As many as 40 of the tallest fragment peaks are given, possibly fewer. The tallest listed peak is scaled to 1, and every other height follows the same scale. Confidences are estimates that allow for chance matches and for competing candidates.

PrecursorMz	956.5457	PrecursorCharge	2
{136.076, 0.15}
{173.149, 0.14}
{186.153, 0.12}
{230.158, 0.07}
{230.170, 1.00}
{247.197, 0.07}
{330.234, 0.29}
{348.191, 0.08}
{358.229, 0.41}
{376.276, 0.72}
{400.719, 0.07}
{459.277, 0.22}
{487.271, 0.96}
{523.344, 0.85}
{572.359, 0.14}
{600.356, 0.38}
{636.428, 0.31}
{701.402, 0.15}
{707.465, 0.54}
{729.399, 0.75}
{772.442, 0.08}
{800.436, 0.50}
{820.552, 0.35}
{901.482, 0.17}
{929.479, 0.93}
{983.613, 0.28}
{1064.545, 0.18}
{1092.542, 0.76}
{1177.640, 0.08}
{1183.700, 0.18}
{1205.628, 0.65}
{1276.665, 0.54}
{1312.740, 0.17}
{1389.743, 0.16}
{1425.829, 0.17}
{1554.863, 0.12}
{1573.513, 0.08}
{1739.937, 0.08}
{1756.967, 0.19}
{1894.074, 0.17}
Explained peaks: 376.276 [y1] | 523.344 [y2] | 636.428 [y3] | 707.465 [y4] | 820.552 [y5] | 983.613 [y6] | 1183.700 [y8] | 1312.740 [y9] | 1425.829 [y10] | 1554.863 [y11] | 358.229 [b1] | 487.271 [b2] | 600.356 [b3] | 729.399 [b4] | 800.436 [b5] | 929.479 [b6] | 1092.542 [b7] | 1205.628 [b8] | 1276.665 [b9] | 1389.743 [b10] | 330.234 [a1] | 459.277 [a2] | 572.359 [a3] | 701.402 [a4] | 772.442 [a5] | 901.482 [a6] | 1064.545 [a7] | 348.191 [int. YLA] | 136.076 [Imm-Y] | 230.170 [cleaved tag]
Ranked matches:
1. [TMT6plex]-QELEAEYLAIFK[TMT6plex] 99%
Share of listed intensity explained: 92%
Order not fixed by the main ion series: none

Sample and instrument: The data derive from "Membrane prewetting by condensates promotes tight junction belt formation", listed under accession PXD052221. Sample: Canis lupus familiaris. The sample: strain: MDCK-II. Protease used: trypsin. Data were collected on Orbitrap Fusion Lumos.